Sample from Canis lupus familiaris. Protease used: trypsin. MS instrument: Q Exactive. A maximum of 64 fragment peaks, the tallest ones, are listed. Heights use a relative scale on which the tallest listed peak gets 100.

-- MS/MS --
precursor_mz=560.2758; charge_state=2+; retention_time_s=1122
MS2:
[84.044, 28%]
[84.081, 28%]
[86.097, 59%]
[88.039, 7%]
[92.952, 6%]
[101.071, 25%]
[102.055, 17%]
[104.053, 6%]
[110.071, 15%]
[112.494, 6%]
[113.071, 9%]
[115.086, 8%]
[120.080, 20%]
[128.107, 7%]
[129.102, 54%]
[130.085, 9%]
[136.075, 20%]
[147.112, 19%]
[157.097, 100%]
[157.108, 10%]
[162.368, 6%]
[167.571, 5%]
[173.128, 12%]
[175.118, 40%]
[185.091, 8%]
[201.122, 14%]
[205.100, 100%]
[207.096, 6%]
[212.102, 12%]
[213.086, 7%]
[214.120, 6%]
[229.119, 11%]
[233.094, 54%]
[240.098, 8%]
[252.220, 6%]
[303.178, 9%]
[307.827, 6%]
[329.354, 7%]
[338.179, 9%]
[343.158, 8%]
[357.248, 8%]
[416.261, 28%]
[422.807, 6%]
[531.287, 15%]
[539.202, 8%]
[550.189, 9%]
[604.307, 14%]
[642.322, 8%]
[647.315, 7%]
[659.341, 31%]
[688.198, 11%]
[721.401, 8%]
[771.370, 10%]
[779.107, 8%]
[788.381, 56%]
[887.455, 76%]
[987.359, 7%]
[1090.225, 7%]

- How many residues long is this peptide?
  Residue count: 9.

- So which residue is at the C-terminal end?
  Arginine, symbol R.

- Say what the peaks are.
  84.044 imm. E-18
86.097 imm. L/I
88.039 imm. D
101.071 imm. Q
102.055 imm. E
104.053 imm. M
157.108 y1-18
175.118 y1
201.122 internal VE-28
205.100 a2
229.119 internal VE
233.094 b2
303.178 y2
416.261 y3
531.287 y4
642.322 y5-17
659.341 y5
771.370 y6-17
788.381 y6
887.455 y7

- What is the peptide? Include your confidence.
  {"TMVEQDLQR": "confident, 99%"}